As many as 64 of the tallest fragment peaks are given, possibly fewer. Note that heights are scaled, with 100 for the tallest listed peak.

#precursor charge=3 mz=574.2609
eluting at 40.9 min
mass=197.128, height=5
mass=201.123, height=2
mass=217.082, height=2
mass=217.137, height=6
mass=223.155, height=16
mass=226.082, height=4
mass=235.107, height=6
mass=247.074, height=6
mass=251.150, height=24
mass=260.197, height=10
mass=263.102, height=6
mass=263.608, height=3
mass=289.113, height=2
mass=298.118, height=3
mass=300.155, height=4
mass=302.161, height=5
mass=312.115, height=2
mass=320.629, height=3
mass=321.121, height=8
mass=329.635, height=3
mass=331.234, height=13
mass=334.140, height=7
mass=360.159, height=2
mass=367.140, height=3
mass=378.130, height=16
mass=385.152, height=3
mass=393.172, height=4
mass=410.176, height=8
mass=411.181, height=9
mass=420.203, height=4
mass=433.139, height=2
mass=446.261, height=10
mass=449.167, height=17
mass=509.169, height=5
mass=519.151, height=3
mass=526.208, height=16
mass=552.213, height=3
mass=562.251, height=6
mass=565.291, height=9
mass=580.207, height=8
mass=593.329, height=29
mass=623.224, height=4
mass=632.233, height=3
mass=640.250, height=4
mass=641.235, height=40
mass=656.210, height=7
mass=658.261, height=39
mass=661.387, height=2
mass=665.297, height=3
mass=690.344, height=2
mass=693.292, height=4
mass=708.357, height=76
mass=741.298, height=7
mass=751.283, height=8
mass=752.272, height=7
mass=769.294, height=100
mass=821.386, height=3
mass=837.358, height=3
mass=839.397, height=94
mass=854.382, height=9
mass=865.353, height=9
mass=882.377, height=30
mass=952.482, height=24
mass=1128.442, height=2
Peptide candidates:
#1 HIC[Carbamidomethyl]DDQLMDFDALK (99%)
Mods: carbamidomethylation on C3
Elemental formula: C73H113N19O25S2
Mass error: +0.7 ppm
Matched intensity: 82%
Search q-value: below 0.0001
From protein: NADH dehydrogenase [ubiquinone] flavoprotein 1, mitochondrial (CTHT_0040970, G0SA46)
Location: 356-369
Neutral mass: 1719.761 Da
Fragment annotation: 223.155 -> a2, 235.107 -> internal DF-CO, 247.074 -> internal MD, 251.150 -> b2, 260.197 -> y2, 263.102 -> internal DF, 263.608 -> b4++, 300.155 -> internal DAL, 312.115 -> b5-H2O++, 321.121 -> b5++, 331.234 -> y3, 334.140 -> internal FDA, 360.159 -> internal LMD, 378.130 -> internal DFD, 385.152 -> b6++, 393.172 -> b3-H2O, 411.181 -> b3, 420.203 -> y7++, 446.261 -> y4, 449.167 -> internal DFDA, 509.169 -> internal MDFD, 519.151 -> internal C[Carbamidomethyl]DDQ, 526.208 -> b4, 593.329 -> y5, 623.224 -> b5-H2O, 641.235 -> b5, 690.344 -> y6-H2O, 708.357 -> y6, 741.298 -> a6, 751.283 -> b6-H2O, 752.272 -> b6-NH3, 769.294 -> b6, 821.386 -> y7-H2O, 839.397 -> y7, 854.382 -> a7, 865.353 -> b7-NH3, 882.377 -> b7, 952.482 -> y8, 1128.442 -> b9

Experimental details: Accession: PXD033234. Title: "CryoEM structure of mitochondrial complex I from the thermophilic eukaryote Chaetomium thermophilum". The sample material stems from Thermochaetoides thermophila. Sample details: material: purified mitochondrial complex I. Digestion: trypsin. Which instrument and fragmentation? Orbitrap Fusion Lumos and HCD.